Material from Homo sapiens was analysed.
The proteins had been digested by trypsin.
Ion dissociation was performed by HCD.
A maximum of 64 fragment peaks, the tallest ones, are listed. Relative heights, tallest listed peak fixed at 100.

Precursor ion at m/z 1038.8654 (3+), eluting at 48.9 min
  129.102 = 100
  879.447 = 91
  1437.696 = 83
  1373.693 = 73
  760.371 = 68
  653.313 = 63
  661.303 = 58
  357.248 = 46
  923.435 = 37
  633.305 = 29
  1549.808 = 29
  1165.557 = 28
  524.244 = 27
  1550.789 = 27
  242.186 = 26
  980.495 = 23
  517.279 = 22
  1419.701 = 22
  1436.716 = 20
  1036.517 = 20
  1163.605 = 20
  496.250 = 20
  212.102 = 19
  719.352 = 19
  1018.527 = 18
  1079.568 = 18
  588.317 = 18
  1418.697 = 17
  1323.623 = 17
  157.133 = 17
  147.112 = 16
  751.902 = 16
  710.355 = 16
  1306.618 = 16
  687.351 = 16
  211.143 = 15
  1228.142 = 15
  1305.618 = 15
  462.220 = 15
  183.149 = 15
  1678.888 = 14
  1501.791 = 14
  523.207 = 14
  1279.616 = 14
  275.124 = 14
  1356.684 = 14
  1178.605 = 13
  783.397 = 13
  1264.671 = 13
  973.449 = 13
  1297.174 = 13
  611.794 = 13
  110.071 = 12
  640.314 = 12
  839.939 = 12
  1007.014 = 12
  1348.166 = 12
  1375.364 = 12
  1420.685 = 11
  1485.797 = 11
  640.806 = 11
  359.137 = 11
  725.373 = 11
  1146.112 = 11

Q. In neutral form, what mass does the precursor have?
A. Using (m/z − 1.00728) × 3, the mass is 3113.574 Da.

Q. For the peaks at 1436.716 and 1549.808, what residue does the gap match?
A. Spacing 113.092 -> leucine or isoleucine (L/I), residue mass 113.084.

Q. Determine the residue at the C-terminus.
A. K = lysine.

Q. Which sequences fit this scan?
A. ALSDHHVYLEGTLLKPNM(+15.99)VTPGHAC(+57.02)PIK (0.99)

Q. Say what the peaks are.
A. Imm-H = 110.071, y1-H2O+ = 129.102, y1+ = 147.112, a2+ = 157.133, internal PI-CO = 183.149, internal PI = 211.143, internal PN = 212.102, y2-H2O+ = 242.186, internal HH = 275.124, y3+ = 357.248, internal PNM(+15.99) = 359.137, b8++ = 462.220, a5+ = 496.250, y4+ = 517.279, internal PGHAC(+57.02) = 523.207, b5+ = 524.244, y5+ = 588.317, b11++ = 611.794, a6+ = 633.305, b12-H2O++ = 653.313, b6+ = 661.303, y13-CH4SO++ = 687.351, y13++ = 719.352, y6+ = 725.373, b7+ = 760.371, y14++ = 783.397, y15++ = 839.939, y8+ = 879.447, b8+ = 923.435, y9+ = 980.495, b9+ = 1036.517, y10+ = 1079.568, b10+ = 1165.557, b12-H2O+ = 1305.618, b12-H2O+ iso1 = 1306.618, b12+ = 1323.623, y13-CH4SO+ = 1373.693, b13-H2O+ = 1418.697, b13-H2O+ iso1 = 1419.701, b13+ = 1436.716, y13+ = 1437.696, y14-CH4SO+ = 1501.791, b14+ = 1549.808

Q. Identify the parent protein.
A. Fructose-bisphosphate aldolase C (ALDOC, P09972), residues 216 to 243.

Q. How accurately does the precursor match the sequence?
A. m/z (calc) = 1038.8670; error = -1.5 ppm.

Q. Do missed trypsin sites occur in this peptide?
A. No missed cleavages.

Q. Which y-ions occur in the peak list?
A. y1, y3, y4, y5, y6, y8, y9, y10, y13, y14 and y15.